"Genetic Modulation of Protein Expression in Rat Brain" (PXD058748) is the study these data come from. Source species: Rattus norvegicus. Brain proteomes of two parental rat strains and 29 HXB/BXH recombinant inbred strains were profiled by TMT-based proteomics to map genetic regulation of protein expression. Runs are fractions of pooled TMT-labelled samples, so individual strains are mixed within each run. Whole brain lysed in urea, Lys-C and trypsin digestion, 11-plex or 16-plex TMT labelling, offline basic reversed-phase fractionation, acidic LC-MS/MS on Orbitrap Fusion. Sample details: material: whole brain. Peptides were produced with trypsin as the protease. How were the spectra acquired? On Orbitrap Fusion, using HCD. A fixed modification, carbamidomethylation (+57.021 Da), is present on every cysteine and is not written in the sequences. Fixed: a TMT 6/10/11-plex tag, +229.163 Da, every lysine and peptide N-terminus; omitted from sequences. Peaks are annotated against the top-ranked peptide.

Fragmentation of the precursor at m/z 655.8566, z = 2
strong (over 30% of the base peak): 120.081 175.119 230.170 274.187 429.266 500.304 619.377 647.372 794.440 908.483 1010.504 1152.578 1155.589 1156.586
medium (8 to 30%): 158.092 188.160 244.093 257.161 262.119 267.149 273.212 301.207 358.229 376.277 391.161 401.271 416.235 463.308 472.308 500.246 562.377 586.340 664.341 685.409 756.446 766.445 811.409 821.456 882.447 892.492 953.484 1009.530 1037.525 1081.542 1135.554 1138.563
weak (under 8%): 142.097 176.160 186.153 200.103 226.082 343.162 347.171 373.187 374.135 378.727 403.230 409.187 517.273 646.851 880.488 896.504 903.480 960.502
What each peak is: 175.12 is y1, 274.19 is y2, 403.23 is y3, 517.27 is y4, 664.34 is y5, 811.41 is y6, 882.45 is y7, 953.48 is y8, 1010.50 is y9, 301.21 is b1, 358.23 is b2, 429.27 is b3, 500.30 is b4, 647.37 is b5, 794.44 is b6, 908.48 is b7, 1037.53 is b8, 158.09 is y1-NH3, 257.16 is y2-NH3, 500.25 is y4-NH3, 273.21 is a1, 401.27 is a3, 472.31 is a4, 619.38 is a5, 766.45 is a6, 880.49 is a7, 1009.53 is a8, 646.85 is p-H2O 2+, 200.10 is internal GAA, 226.08 is internal NE-H2O, 244.09 is internal NE, 262.12 is internal FN, 343.16 is internal NEV, 347.17 is internal GAAF, 391.16 is internal FNE, 409.19 is internal FFN, 120.08 is Imm-F, 230.17 is intact tag
Proposed peptide: AGAAFFNEVR [99%]
Mods: only the fixed ones | Precursor mass error: +0.4 ppm | Share of listed intensity explained: 71% | Backbone bonds with an ion: 9 of 9 | Taxon: Rattus norvegicus | Stretches of unproven order: none
Likely co-fragmented peptide: ADIGVAM[Oxidation]GIAGSDVSK, charge 3, m/z 655.70; its peaks: 376.28 is y1, 416.24 is b2, 463.31 is y2, 562.38 is y3, 586.34 is b4, 685.41 is b5, 756.45 is b6, 821.46 is y6, 892.49 is y7, 903.48 is b7, 960.50 is b8